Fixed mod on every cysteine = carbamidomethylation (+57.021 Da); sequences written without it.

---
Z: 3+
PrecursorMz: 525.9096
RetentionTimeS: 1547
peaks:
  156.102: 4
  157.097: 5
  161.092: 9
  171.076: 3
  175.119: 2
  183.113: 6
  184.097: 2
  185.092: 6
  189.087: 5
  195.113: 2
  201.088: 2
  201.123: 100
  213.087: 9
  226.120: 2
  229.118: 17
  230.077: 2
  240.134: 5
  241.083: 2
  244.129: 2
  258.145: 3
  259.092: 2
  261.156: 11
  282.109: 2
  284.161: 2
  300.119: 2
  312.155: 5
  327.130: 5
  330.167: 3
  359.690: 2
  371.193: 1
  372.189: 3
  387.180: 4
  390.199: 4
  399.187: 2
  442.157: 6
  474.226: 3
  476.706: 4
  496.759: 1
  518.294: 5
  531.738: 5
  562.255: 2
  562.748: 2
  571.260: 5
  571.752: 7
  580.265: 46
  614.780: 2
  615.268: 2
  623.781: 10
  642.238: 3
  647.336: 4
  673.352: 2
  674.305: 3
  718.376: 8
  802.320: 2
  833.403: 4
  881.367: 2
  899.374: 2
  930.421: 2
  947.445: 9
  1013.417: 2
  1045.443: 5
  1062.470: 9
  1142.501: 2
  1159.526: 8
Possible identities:
1) DLTSPDNDAEKENK	99%
Mods: none; Elemental formula: C63H102N18O29; Monoisotopic mass: 1574.7060 Da; Precursor mass error: +0.6 ppm; Share of listed intensity explained: 88%; Backbone bonds with an ion: 11 of 13; Stretches of unproven order: D1-L2, N13-K14
Labelled peaks:
  157.097 SP-CO internal
  161.092 TS-CO internal
  171.076 TS-H2O internal
  185.092 SP internal
  189.087 TS internal
  201.088 AE internal
  201.123 a2
  213.087 PD internal
  229.118 b2
  230.077 DN internal
  240.134 EK-H2O internal
  244.129 y2-NH3
  258.145 EK internal
  261.156 y2
  282.109 SPD-H2O internal
  300.119 SPD internal
  312.155 b3-H2O
  327.130 PDN internal
  330.167 b3
  359.690 y6^2
  372.189 y3-H2O
  390.199 y3
  399.187 b4-H2O
  442.157 PDND internal
  474.226 y8^2
  518.294 y4
  531.738 y9^2
  571.260 y10-H2O^2
  571.752 y10-NH3^2
  580.265 y10^2
  614.780 y11-H2O^2
  615.268 y11-NH3^2
  623.781 y11^2
  642.238 PDNDAE internal
  647.336 y5
  674.305 y12^2
  718.376 y6
  833.403 y7
  930.421 y8-NH3
  947.445 y8
  1045.443 y9-NH3
  1062.470 y9
  1142.501 y10-NH3
  1159.526 y10

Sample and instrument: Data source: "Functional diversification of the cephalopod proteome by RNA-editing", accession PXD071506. Species in the dataset: Homo sapiens and Doryteuthis pealeii. Protease for the digest: trypsin. Spectra were acquired by HCD fragmentation; the instrument was Orbitrap Exploris 480.